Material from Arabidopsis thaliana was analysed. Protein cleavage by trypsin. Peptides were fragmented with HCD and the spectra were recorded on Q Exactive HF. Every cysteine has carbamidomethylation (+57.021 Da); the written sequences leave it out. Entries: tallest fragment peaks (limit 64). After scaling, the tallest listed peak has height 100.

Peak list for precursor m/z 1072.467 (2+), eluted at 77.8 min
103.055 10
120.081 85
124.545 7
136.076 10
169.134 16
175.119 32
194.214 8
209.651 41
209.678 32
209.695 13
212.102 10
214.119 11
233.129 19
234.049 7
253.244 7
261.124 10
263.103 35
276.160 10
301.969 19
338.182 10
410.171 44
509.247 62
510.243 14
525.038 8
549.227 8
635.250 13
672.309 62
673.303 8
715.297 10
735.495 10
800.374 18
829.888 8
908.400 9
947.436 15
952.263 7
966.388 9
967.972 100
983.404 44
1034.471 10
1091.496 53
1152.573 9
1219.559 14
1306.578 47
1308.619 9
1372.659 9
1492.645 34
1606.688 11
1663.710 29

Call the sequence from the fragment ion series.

The precursor ion at m/z 1072.467 carries charge 2+, so its neutral mass is 2142.919 Da.

Beginning at water plus a proton (19.018), read the y ions from the C-terminus:
y1 175.119: +156.101 = R
y2 338.182: +163.063 = Y
y4 509.247: +171.065 = a gap that fits G + N (order open)
y5 672.309: +163.062 = Y
y6 800.374: +128.065 = Q
y7 947.436: +147.062 = F
y8 1034.471: +87.035 = S
y9 1091.496: +57.025 = G
y10 1219.559: +128.063 = Q
y11 1306.578: +87.019 = S
y ion 1492.645: +186.067 = a gap that fits W, or A + D, or E + G (order open)
y ion 1606.688: +114.043 = N
y ion 1663.710: +57.022 = G
Beyond the last y ion, up to the whole peptide (MH+): 480.22 = a gap, left open

b fragments, read from the N-terminus, starting with one proton (1.007):
b2 263.103: +262.096 = a gap that fits D + F, or M + M (order open)
b3 410.171: +147.068 = F

From b 410.171, y 1663.710 and the neutral mass: 71.05 = A

These singly charged ions give only part of the sequence: <gap 262.096>FAGN<gap 186.067>SQGSFQY<gap 171.065>YR.

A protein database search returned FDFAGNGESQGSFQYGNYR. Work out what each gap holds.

The gap of 262.096 is FD, calculated 262.095.
The gap of 186.067 is GE, calculated 186.064.
The gap of 171.065 is GN, calculated 171.064.
Total: 2142.903 Da calculated, 2142.919 Da from the precursor.

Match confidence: very likely
Assigned peaks: 175.12 (y1); 338.18 (y2); 509.25 (y4); 672.31 (y5); 800.37 (y6); 947.44 (y7); 1034.47 (y8); 1091.50 (y9); 1219.56 (y10); 1306.58 (y11); 1492.65 (y13); 1606.69 (y14); 1663.71 (y15); 263.10 (b2); 410.17 (b3); 635.25 (b6-NH3); 120.08 (imm F); 136.08 (imm Y)